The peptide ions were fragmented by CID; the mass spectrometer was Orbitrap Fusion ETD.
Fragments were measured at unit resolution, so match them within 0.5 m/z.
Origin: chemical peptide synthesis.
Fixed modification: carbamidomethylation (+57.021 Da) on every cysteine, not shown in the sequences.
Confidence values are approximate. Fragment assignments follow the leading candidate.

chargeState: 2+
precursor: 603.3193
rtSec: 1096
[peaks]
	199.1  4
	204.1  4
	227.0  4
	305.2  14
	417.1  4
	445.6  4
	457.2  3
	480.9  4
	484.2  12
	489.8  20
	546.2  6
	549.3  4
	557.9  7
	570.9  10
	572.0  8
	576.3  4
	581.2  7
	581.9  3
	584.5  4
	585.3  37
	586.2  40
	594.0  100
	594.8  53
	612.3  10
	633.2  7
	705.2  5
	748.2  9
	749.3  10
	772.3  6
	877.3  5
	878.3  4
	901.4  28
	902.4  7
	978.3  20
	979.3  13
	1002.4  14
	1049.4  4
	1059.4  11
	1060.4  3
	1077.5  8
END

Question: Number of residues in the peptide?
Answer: Number of residues: 10.

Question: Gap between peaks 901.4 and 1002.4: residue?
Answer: The gap equals 101.0 and corresponds to threonine (T), which has a residue mass of 101.0.

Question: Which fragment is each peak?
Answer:
- 204.1: y2
- 305.2: y3
- 1049.4: y9
- 484.2: b4
- 612.3: b5
- 772.3: b6
- 901.4: b7
- 1002.4: b8
- 1059.4: b9
- 417.1: y4-17
- 576.3: y5-18
- 705.2: y6-17
- 902.4: b7 isotope
- 1060.4: b9 isotope

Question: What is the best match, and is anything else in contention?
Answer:
- RTLLQCETGK [very strong, 99%]